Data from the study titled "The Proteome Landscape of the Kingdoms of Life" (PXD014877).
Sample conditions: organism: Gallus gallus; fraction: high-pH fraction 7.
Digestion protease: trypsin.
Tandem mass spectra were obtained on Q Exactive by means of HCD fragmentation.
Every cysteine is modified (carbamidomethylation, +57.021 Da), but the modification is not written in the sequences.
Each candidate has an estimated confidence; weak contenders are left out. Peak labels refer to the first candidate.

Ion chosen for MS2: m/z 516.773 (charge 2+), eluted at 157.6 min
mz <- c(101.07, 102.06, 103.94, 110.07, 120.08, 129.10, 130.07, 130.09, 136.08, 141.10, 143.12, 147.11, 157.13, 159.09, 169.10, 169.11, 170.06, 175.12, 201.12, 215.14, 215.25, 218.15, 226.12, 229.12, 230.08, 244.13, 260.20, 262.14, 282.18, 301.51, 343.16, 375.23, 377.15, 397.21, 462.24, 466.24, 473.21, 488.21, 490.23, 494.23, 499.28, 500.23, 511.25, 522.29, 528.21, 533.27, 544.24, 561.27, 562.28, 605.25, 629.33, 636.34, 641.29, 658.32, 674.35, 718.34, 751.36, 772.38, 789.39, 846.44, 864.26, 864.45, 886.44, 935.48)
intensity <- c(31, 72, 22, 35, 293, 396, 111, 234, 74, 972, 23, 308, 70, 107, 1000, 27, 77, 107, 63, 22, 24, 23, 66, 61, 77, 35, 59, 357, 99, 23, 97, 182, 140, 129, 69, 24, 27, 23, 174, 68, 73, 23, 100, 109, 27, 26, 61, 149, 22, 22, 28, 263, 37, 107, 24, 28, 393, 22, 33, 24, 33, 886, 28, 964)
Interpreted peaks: {"y1+ +K": 147.11, "y2+ +D": 262.14, "y3+ +L": 375.23, "y4+ +F": 522.29, "y5+ +N": 636.34, "y6+ +D": 751.36, "y7+ +L": 864.45, "y8+ +A": 935.48, "b2+ +PA": 169.10, "b3+ +L": 282.18, "b4+ +D": 397.21, "b5+ +N": 511.25, "b6+ +F": 658.32, "b8+ +LD": 886.44, "y1-H2O+": 129.10, "y1-NH3+": 130.09, "y2-H2O+": 244.13, "y7-H2O+": 846.44, "b5-NH3+": 494.23, "b6-NH3+": 641.29, "a2+": 141.10, "int(LD-CO)": 201.12, "int(LD)": 229.12, "int(DN)": 230.08, "int(LDN)": 343.16, "int(DNF)": 377.15, "int(LDNF)": 490.23, "immonium F": 120.08}
Putative peptide: PALDNFLDK, very strong, 99%
Modifications: none | Molecular formula: C47H73N11O15 | Intensity explained: 82% | Stretches of unproven order: none